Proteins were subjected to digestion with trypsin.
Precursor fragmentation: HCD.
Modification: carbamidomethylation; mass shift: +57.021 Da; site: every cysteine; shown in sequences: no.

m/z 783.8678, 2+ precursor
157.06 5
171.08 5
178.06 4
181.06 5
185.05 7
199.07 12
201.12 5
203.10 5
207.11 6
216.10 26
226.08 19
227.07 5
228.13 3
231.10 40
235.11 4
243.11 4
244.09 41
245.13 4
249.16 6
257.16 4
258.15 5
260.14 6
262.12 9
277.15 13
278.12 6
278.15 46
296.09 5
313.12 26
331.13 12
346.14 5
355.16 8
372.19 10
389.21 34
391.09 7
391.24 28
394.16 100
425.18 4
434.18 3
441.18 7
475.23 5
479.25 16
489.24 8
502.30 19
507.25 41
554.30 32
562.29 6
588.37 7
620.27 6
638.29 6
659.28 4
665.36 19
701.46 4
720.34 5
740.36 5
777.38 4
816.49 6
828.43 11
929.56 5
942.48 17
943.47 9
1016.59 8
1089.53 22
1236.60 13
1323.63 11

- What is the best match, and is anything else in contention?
  NESFFNYYINQK
How sure: 0.99

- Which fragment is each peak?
  a2 = 216.10 | b2-H2O = 226.08 | b2-NH3 = 227.07 | b2 = 244.09 | y2-H2O = 257.16 | y2-NH3 = 258.15 | b3-H2O = 313.12 | b3 = 331.13 | y3-NH3 = 372.19 | y3 = 389.21 | NYY internal = 441.18 | y4 = 502.30 | y5 = 665.36 | y6 = 828.43 | y7 = 942.48 | y8 = 1089.53 | y9 = 1236.60 | y10 = 1323.63

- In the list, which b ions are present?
  b2 and b3.

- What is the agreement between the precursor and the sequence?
  From the calculated m/z, 783.8648, an error of +3.8 ppm follows.

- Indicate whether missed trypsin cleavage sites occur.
  No missed sites.

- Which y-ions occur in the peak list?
  y3, y4, y5, y6, y7, y8, y9 and y10.